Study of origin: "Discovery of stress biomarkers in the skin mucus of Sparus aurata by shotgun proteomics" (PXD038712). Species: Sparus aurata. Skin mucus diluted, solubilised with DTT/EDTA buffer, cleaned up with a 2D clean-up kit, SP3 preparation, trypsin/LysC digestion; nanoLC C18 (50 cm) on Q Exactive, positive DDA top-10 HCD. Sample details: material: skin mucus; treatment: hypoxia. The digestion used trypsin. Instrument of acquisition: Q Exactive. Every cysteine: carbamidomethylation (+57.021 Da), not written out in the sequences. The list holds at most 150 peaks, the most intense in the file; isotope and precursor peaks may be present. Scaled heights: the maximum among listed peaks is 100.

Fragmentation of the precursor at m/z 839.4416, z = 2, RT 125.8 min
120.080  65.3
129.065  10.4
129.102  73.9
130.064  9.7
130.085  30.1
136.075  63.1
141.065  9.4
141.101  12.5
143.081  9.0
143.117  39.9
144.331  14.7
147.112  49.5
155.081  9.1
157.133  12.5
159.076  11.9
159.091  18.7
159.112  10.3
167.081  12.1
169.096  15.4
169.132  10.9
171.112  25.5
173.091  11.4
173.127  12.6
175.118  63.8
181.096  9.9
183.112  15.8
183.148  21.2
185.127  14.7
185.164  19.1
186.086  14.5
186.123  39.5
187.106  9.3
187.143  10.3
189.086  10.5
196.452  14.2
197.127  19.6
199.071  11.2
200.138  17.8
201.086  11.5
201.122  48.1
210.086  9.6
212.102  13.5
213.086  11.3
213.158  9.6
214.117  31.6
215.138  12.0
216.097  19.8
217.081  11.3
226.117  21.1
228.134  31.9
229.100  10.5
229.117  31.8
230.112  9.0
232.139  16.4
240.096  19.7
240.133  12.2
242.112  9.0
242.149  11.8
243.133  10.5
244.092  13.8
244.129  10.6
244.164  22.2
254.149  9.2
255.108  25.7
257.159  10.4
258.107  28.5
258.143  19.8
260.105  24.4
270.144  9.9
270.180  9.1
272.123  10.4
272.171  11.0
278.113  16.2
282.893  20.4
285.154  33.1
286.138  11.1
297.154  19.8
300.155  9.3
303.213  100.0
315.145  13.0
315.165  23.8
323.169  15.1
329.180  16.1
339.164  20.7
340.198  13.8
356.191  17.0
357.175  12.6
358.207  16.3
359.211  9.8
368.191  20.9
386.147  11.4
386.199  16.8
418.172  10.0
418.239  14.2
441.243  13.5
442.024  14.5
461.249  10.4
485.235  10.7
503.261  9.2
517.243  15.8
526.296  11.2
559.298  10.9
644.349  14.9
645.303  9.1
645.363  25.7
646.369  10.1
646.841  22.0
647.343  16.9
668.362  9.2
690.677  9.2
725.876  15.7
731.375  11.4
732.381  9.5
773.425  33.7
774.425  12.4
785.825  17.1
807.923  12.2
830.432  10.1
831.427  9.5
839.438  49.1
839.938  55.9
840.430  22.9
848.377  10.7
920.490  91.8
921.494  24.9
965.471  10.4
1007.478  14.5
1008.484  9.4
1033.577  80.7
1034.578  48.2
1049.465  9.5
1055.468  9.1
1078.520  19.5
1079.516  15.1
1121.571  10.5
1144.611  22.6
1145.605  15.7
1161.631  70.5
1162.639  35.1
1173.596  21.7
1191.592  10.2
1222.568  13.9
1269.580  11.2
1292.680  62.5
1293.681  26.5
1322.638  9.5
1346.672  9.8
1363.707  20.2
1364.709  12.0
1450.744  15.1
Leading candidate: GGLSAMQLFQNLDKR
P(correct): 99%
Modifications: none; Formula: C72H120N22O22S; Calculated mass: 1676.8668 Da; Error: +1.1 ppm; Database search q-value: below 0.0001; Protein match: Actin-related protein 2/3 complex subunit (zgc:86896, A0A671UDP1); Location: 293-307; Organism: Sparus aurata; Order not fixed by the main ion series: G1-L3, N11-L12
Fragment assignments:
175.118 y1
303.213 y2
418.239 y3
645.363 y5
773.425 y6
920.490 y7
1033.577 y8
1161.631 y9
1292.680 y10
646.841 y10++
1363.707 y11
1450.744 y12
725.876 y12++
228.134 b3
315.165 b4
386.199 b5
517.243 b6
645.303 b7
1144.611 y9-NH3
1346.672 y11-NH3
297.154 b4-H2O
368.191 b5-H2O
200.138 a3
358.207 a5
830.432 parent-H2O++
839.438 parent++
240.133 int(GLS-H2O)
258.143 int(GLS)
329.180 int(GLSA)
356.191 int(QNL)
418.172 int(SAMQ)
503.261 int(LFQN)
120.080 immonium F
646.369 y5 isotope
647.343 y10++ isotope
774.425 y6 isotope
839.938 parent++ isotope
921.494 y7 isotope
1034.578 y8 isotope
1145.605 y9-NH3 isotope
1162.639 y9 isotope
1293.681 y10 isotope
1364.709 y11 isotope